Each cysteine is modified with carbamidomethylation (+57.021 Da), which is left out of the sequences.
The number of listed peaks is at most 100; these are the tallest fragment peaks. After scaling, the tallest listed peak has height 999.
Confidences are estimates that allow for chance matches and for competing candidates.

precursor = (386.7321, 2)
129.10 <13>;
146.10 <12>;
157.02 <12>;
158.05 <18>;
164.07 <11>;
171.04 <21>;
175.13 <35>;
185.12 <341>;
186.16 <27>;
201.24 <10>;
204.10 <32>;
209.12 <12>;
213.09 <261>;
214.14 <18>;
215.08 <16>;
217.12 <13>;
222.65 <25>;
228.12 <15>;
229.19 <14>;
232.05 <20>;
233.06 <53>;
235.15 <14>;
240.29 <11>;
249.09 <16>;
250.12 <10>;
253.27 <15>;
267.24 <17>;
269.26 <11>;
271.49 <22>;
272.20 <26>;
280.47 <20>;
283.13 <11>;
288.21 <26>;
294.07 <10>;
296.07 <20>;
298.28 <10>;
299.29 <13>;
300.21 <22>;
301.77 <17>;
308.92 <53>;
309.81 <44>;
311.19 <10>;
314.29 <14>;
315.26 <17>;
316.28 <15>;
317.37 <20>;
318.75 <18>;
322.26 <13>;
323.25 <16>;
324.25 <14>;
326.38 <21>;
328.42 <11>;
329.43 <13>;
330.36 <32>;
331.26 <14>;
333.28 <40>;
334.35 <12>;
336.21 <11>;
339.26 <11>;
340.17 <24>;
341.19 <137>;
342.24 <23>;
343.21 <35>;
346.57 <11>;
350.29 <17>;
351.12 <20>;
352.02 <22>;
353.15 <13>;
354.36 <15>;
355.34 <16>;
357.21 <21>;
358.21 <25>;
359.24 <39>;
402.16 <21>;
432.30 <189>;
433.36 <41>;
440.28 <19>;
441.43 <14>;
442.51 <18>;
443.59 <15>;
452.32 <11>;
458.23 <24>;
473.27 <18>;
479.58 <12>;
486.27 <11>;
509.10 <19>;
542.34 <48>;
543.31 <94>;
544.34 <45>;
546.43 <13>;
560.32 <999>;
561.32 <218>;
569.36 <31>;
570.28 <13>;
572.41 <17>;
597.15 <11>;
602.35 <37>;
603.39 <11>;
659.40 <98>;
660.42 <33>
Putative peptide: IVQVEGK
Assignment confidence: firm
Formula: C34H61N9O11 | Monoisotopic mass: 771.4491 Da | Error: +0.8 ppm | Backbone bonds with an ion: 5 of 6 | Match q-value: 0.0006 | Protein match: T-complex protein 1 subunit epsilon (TCDM_04420, V5DHJ5) | Residues: 475-481 | Protein's organism: Trypanosoma cruzi | Observed mass: 771.450 Da | Stretches of unproven order: G6-K7
Fragment matches:
560.32  y5
185.12  a2
213.09  b2
561.32  y5 13C
432.30  y4
341.19  b3
659.40  y6
543.31  y5-NH3
542.34  y5-H2O
544.34  y5-NH3 13C
433.36  y4 13C
333.28  y3
660.42  y6 13C
204.10  y2
569.36  b5
570.28  b5 13C

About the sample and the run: In terms of species, the sample is from Trypanosoma cruzi Dm28c. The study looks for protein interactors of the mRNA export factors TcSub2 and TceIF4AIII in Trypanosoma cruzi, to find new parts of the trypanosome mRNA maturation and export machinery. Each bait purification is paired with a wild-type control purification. Enzyme: trypsin. Measurements were performed with LTQ Orbitrap XL ETD as the instrument. Fragment tolerance: 0.5 m/z.